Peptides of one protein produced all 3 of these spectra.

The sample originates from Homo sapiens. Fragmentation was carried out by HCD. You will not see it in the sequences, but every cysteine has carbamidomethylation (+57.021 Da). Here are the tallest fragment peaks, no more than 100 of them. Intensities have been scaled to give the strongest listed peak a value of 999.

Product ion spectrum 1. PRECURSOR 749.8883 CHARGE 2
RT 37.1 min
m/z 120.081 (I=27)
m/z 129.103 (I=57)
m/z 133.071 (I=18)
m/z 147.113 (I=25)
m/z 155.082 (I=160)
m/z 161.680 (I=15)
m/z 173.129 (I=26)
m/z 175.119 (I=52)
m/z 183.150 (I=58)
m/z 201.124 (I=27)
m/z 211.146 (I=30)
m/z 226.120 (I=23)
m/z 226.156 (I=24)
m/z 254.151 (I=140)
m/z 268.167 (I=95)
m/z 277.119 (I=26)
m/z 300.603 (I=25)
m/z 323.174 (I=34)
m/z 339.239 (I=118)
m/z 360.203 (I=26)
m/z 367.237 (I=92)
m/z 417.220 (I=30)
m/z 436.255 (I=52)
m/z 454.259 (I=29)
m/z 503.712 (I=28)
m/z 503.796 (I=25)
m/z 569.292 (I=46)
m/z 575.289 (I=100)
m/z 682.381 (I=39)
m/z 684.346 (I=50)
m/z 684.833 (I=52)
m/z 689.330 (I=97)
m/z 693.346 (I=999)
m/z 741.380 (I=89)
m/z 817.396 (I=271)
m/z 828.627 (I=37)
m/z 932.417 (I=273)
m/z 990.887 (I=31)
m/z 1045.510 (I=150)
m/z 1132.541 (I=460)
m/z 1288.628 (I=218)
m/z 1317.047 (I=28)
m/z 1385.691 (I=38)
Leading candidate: IPGVSLDQNGTGNAR
Match confidence: very high
Ions assigned: 175.119: y1, 360.203: y3, 417.220: y4, 575.289: y6, 689.330: y7, 817.396: y8, 932.417: y9, 1045.510: y10, 1132.541: y11, 1288.628: y13, 1385.691: y14, 693.346: y14++, 211.146: b2, 268.167: b3, 367.237: b4, 454.259: b5, 682.381: b7, 684.346: y14-H2O++, 684.833: y14-NH3++, 436.255: b5-H2O, 183.150: a2, 339.239: a4, 741.380: precursor-NH3++, 155.082: int. PG, 173.129: int. SL-CO, 201.124: int. SL, 254.151: int. PGV, 569.292: int. PGVSLD

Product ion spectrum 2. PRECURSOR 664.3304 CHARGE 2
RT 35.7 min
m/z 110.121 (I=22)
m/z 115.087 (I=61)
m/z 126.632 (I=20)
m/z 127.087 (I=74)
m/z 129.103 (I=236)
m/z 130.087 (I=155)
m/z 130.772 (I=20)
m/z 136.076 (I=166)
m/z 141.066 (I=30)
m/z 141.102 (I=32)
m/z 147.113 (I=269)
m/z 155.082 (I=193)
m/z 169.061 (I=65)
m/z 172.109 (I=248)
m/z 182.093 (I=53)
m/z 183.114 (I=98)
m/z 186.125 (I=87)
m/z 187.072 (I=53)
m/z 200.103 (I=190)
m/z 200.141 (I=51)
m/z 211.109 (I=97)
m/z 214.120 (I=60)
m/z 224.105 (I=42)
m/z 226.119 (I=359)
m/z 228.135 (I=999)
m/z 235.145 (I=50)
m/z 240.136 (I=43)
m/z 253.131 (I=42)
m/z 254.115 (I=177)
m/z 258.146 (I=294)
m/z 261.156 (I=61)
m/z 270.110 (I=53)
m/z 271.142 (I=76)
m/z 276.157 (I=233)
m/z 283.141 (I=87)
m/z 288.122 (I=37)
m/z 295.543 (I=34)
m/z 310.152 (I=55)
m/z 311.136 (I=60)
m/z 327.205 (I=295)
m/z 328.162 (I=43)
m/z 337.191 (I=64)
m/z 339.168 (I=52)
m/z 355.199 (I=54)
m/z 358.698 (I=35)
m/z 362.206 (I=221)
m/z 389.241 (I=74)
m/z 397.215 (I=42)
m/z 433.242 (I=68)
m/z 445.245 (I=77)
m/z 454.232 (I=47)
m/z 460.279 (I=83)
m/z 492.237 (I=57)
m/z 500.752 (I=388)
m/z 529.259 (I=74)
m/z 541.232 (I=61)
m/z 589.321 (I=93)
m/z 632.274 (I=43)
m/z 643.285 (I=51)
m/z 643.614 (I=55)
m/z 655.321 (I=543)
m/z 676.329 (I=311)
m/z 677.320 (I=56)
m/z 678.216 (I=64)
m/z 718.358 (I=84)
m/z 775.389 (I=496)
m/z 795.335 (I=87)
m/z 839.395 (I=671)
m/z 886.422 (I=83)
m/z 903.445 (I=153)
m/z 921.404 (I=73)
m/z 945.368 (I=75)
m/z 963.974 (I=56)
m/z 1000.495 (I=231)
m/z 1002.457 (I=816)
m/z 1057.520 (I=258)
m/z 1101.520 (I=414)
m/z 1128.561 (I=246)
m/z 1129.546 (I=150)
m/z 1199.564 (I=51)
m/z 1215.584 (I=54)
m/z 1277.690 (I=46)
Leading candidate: QAAGPQGEEALEK
Match confidence: very high
Ions assigned: 147.113: y1, 276.157: y2, 389.241: y3, 460.279: y4, 589.321: y5, 718.358: y6, 775.389: y7, 903.445: y8, 1000.495: y9, 500.752: y9++, 1057.520: y10, 529.259: y10++, 1128.561: y11, 200.103: b2, 271.142: b3, 328.162: b4, 129.103: y1-H2O, 130.087: y1-NH3, 258.146: y2-H2O, 886.422: y8-NH3, 492.237: y9-NH3++, 182.093: b2-H2O, 253.131: b3-H2O, 254.115: b3-NH3, 310.152: b4-H2O, 311.136: b4-NH3, 921.404: b10-H2O, 172.109: a2, 655.321: precursor-H2O++, 127.087: int. GP-CO, 155.082: int. GP, 169.061: int. GE-H2O, 187.072: int. GE, 226.119: int. PQ, 283.141: int. GPQ

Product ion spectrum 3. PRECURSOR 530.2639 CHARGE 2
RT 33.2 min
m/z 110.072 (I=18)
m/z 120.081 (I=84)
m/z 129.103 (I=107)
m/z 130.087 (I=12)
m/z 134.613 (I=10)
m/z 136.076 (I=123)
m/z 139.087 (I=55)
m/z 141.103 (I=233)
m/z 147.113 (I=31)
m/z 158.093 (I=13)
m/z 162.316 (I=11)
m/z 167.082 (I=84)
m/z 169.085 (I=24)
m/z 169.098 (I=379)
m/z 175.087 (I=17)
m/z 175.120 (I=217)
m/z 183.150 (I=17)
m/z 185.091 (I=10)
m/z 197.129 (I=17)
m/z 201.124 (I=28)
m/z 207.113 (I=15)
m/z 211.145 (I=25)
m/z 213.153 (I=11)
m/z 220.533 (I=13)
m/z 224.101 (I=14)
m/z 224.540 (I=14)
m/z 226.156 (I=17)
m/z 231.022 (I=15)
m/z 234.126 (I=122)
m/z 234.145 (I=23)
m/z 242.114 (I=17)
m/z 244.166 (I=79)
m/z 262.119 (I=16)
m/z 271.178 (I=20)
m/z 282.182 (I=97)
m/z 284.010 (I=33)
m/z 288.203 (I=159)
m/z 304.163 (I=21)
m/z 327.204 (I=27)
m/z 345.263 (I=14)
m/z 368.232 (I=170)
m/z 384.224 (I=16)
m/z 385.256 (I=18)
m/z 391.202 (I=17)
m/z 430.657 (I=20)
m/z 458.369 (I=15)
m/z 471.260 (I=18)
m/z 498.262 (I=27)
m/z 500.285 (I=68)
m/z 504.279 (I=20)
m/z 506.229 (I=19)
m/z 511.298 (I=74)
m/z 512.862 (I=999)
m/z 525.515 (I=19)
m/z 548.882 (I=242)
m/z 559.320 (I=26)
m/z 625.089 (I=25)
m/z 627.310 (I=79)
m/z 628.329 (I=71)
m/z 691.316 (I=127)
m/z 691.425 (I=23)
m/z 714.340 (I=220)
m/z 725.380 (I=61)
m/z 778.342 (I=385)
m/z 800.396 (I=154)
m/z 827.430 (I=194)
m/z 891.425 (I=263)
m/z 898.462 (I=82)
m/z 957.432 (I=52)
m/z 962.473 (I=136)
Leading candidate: PALSGQDM(ox)PK
Match confidence: very high
Ions assigned: 147.113: y1, 244.166: y2, 391.202: y3, 506.229: y4, 691.316: y6, 778.342: y7, 891.425: y8, 962.473: y9, 169.098: b2, 282.182: b3, 129.103: y1-H2O, 130.087: y1-NH3, 226.156: y2-H2O, 327.204: y3-CH4SO, 627.310: y6-CH4SO, 714.340: y7-CH4SO, 827.430: y8-CH4SO, 898.462: y9-CH4SO, 141.103: a2, 498.262: precursor-CH4SO++

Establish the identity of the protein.
MAP7 domain-containing protein 2 (MAP7D2, Q96T17).

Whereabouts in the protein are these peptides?
PALSGQDMPK (322-331), QAAGPQGEEALEK (350-362), IPGVSLDQNGTGNAR (670-684).

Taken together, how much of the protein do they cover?
The protein has 732 residues and they cover 38 of them (5%).